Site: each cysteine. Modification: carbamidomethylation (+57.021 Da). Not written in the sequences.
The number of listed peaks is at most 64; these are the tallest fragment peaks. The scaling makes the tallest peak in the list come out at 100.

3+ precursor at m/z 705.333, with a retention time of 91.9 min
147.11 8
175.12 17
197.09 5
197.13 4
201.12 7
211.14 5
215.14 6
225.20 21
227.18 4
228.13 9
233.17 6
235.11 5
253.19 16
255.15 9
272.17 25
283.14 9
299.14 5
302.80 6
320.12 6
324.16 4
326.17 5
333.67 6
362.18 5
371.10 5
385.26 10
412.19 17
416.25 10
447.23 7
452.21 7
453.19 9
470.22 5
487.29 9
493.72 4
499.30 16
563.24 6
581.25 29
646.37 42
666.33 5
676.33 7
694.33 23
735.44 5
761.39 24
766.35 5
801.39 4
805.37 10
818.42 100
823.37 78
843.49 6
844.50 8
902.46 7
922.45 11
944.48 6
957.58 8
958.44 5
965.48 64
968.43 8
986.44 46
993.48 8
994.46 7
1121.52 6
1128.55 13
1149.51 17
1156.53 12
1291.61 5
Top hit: [+42.0106]-ICHQIEYYFGDFNLPR
Probability: 0.80
Peak identities:
| m/z | ion |
|---|---|
| 175.12 | y1+ |
| 211.14 | int(LP) |
| 228.13 | int(NL) |
| 255.15 | y2-NH3+ |
| 272.17 | y2+ |
| 320.12 | int(FGD) |
| 385.26 | y3+ |
| 412.19 | b6++ |
| 453.19 | b3+ |
| 493.72 | b7++ |
| 499.30 | y4+ |
| 563.24 | b4-H2O+ |
| 581.25 | b4+ |
| 646.37 | y5+ |
| 666.33 | a5+ |
| 676.33 | b5-H2O+ |
| 694.33 | b5+ |
| 761.39 | y6+ |
| 801.39 | y7-NH3+ |
| 805.37 | b6-H2O+ |
| 818.42 | y7+ |
| 823.37 | b6+ |
| 958.44 | a7+ |
| 965.48 | y8+ |
| 968.43 | b7-H2O+ |
| 986.44 | b7+ |
| 1128.55 | y9+ |
| 1149.51 | b8+ |
| 1291.61 | y10+ |

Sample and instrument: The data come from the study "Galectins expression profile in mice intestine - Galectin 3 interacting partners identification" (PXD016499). The origin of the sample is Mus musculus. The sample: strain: C57BL/6; material: jejunum enterocytes. The proteins were cleaved with trypsin. Method used for fragmentation: HCD.